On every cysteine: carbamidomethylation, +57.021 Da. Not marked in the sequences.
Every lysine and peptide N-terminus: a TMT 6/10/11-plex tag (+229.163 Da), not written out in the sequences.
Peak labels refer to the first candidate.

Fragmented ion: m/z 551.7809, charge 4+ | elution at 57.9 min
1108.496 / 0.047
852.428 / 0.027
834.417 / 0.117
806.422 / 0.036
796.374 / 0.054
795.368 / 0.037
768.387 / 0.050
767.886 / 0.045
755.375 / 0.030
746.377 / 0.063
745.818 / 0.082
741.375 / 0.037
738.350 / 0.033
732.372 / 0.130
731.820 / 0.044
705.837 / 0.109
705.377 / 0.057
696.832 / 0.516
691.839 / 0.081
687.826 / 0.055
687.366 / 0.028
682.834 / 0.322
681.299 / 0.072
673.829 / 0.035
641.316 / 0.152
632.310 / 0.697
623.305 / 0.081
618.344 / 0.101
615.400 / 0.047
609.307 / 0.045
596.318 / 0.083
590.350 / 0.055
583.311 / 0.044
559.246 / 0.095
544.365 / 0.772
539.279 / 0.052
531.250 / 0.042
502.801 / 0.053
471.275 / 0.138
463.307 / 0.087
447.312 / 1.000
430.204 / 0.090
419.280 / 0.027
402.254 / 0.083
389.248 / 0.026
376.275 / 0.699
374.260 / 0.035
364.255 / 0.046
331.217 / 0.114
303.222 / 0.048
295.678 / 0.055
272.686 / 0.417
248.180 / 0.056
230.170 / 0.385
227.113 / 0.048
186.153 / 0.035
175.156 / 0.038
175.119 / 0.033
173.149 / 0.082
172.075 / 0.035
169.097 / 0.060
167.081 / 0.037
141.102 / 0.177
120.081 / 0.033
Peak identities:
y2: 447.312
y3: 544.365
y1: 376.275
b10-H3PO4++: 632.310
b11-H3PO4++: 696.832
y3++: 272.686
cleaved tag: 230.170
int. AP-CO: 141.102
b3-H3PO4: 471.275
b6-H3PO4: 834.417
b1: 331.217
b4-H3PO4: 618.344
int. SRAD: 430.204
b2: 402.254
b11++: 745.818
b10++: 681.299
int. AP: 169.097
b5-H3PO4: 705.377
b8-H3PO4++: 539.279
a1: 303.222
y4: 615.400
a2: 374.260
imm. F: 120.081
Best match: TAS[Phospho]FSESRADEVAPAK
How sure: 0.70
Other possibilities: TASFSES[Phospho]RADEVAPAK - 0.20; TASFS[Phospho]ESRADEVAPAK - 0.10
The site of the modification is ambiguous.
Source protein: ATP-citrate synthase (ACLY, P53396)
Position in protein: 453-468
Organism: Homo sapiens

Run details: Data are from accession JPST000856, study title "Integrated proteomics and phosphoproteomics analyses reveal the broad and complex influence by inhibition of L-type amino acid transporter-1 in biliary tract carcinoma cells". Taxon: Homo sapiens. Sample conditions: strain: HuCCT1; material: biliary tract cancer cells; extract: IMAC phosphopeptide enrichment. Digestion enzyme: trypsin. The mass spectrometer used for acquisition was Q Exactive.